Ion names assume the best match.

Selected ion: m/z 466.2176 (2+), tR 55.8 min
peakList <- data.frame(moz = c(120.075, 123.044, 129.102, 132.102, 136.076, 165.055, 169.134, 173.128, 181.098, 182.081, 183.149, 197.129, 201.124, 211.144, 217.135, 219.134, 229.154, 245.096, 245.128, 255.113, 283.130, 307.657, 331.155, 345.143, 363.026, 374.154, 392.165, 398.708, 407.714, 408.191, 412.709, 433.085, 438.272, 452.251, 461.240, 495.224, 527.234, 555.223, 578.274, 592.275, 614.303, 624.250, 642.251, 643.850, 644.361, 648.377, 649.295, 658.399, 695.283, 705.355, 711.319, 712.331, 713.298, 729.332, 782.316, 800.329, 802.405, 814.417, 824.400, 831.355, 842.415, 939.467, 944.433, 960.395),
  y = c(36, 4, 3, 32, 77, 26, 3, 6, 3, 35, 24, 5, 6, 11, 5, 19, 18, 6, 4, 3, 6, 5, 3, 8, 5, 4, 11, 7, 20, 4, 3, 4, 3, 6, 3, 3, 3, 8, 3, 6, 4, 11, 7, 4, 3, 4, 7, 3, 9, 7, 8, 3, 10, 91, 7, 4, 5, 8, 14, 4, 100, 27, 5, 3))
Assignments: [(132.102, "y1 +L"), (219.134, "y2 +S"), (245.096, "b2 +M[+15.9949]P"), (392.165, "b3 +F"), (555.223, "b4 +Y"), (713.298, "b6 +SA"), (800.329, "b7 +S"), (201.124, "y2-H2O"), (181.098, "b2-CH4SO"), (374.154, "b3-H2O"), (624.250, "b5-H2O"), (649.295, "b6-CH4SO"), (695.283, "b6-H2O"), (782.316, "b7-H2O"), (527.234, "a4"), (408.191, "PFY internal"), (495.224, "PFYS internal"), (136.076, "Y immonium")]
Likeliest peptide: M[+15.9949]PFYSASL (prob. 0.99)
Theoretical neutral mass: 930.4157 Da
Intensity explained: 28%
Bond coverage: 5 of 7
From protein: Mitochondrial outer membrane protein SLC25A46 (SLC25A46, Q96AG3)
Residues: 214-221
Species: Homo sapiens
Stretches of unproven order: M1-P2, S5-A6
Likely co-fragmented peptide: HPELHDIPIYY (3+, m/z 466.24): y1 182.081, y2 345.143, b5 614.303, b6 729.332, b7 842.415, b8 939.467

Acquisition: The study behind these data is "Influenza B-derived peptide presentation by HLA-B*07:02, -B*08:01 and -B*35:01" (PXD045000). The sample under study is from Homo sapiens. Sample details: strain: C1R.B*35:01; material: B-lymphoblastoid cells; genotype: transfected with HLA-B*35:01; treatment: uninfected; extract: HLA class I peptides immunopurified with W6/32 antibody; fraction: pool 4. The peptides went into the measurement without being digested by a protease. The spectra were recorded on Q Exactive.